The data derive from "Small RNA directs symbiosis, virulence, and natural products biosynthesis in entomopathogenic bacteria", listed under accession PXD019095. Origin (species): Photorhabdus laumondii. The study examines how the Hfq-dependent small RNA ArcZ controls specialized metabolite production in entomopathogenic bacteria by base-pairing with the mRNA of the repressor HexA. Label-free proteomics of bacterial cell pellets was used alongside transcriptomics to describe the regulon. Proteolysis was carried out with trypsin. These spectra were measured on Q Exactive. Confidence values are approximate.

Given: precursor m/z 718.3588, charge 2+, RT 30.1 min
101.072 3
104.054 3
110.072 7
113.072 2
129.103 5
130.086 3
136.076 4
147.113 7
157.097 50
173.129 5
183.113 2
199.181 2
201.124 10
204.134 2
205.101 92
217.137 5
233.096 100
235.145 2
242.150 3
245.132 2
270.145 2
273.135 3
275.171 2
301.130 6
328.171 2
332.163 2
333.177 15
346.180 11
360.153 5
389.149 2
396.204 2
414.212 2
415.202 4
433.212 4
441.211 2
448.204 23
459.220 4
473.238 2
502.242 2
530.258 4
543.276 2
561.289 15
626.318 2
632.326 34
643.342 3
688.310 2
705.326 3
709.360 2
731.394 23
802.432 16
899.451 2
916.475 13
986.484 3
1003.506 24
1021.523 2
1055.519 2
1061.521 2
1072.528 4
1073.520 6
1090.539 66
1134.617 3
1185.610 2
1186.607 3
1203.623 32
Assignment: TMISSNAVAIN[Deamidated]GEK (very high)
Modifications: deamidation on N11
Chemical formula: C59H102N16O23S
Theoretical neutral mass: 1434.7024 Da
Mass error: +0.4 ppm
Explained intensity: 82%
Bond coverage: 11 of 13
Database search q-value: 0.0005
Protein: Tyrosine--tRNA ligase 1 (tyrS1, Q7N3W6)
Protein positions: 377-390
Order not fixed by the main ion series: T1-M2, G12-E13
Fragment assignments: 147.113 [y1], 333.177 [y3], 448.204 [y4], 561.289 [y5], 632.326 [y6], 731.394 [y7], 802.432 [y8], 916.475 [y9], 1003.506 [y10], 1090.539 [y11], 1203.623 [y12], 233.096 [b2], 346.180 [b3], 433.212 [b4], 705.326 [b7], 129.103 [y1-H2O], 130.086 [y1-NH3], 543.276 [y5-H2O], 899.451 [y9-NH3], 986.484 [y10-NH3], 1072.528 [y11-H2O], 1073.520 [y11-NH3], 1185.610 [y12-H2O], 1186.607 [y12-NH3], 328.171 [b3-H2O], 415.202 [b4-H2O], 205.101 [a2], 709.360 [p-H2O²⁺], 173.129 [internal IS-CO], 183.113 [internal IS-H2O], 201.124 [internal IS], 217.137 [internal MI-CO], 242.150 [internal AVA], 245.132 [internal MI], 332.163 [internal MIS], 360.153 [internal SSNA], 104.054 [imm. M]